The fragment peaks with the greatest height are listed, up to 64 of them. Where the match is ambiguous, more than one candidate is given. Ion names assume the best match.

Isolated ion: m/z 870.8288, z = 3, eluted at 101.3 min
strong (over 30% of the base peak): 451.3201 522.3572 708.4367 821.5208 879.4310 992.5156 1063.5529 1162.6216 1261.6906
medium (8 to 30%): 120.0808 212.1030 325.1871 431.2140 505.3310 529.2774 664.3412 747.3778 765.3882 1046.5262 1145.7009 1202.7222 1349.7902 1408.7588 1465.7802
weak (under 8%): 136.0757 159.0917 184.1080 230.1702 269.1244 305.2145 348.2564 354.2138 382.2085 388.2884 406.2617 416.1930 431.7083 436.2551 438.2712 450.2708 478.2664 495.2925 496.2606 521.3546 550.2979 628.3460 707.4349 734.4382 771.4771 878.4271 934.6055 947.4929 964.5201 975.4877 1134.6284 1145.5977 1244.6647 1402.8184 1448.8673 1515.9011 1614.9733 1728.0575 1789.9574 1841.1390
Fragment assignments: 451.3201: y1 | 522.3572: y2 | 708.4367: y3 | 821.5208: y4 | 934.6055: y5 | 1145.7009: y7 | 1202.7222: y8 | 1349.7902: y9 | 1448.8673: y10 | 436.2551: b1 | 550.2979: b2 | 664.3412: b3 | 765.3882: b4 | 879.4310: b5 | 992.5156: b6 | 1063.5529: b7 | 1162.6216: b8 | 1261.6906: b9 | 1408.7588: b10 | 1465.7802: b11 | 1789.9574: b14 | 505.3310: y2-NH3 | 747.3778: b4-H2O | 975.4877: b6-NH3 | 1046.5262: b7-NH3 | 1145.5977: b8-NH3 | 1244.6647: b9-NH3 | 964.5201: a6 | 1134.6284: a8 | 184.1080: PN-CO internal | 212.1030: PN internal | 269.1244: GPN internal | 325.1871: PNL internal | 382.2085: GPNL internal | 416.1930: FGPN internal | 438.2712: PNLL internal | 120.0808: imm(F) | 159.0917: imm(W) | 305.2145: tag ion
Leading candidate: (+304.21)-MNNTNLAVVFGPNLLWAK(+304.21)
Probability correct: 0.99
Mods: a TMTpro tag on the N-terminus and a TMTpro tag on K18; Formula: C108[13C]14H194N26[15N]4O30S; Matched intensity: 87%; Bonds covered: 16 of 17; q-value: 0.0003; Source protein: Rho GTPase activating protein 1 (Arhgap1, A0A0G2JYR5)

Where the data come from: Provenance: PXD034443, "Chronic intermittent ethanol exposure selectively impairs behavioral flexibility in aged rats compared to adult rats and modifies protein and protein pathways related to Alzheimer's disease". Taxonomy: Rattus norvegicus. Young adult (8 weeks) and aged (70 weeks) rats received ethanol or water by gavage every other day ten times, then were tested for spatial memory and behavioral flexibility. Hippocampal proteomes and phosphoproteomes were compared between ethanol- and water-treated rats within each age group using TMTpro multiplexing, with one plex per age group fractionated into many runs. Conditions of this sample: material: hippocampus; time: aged (70 weeks old at start); tmt mix: ethanol gavage and water gavage rats; fraction: 2. The peptides result from digestion with trypsin. Instrument = Q Exactive HF.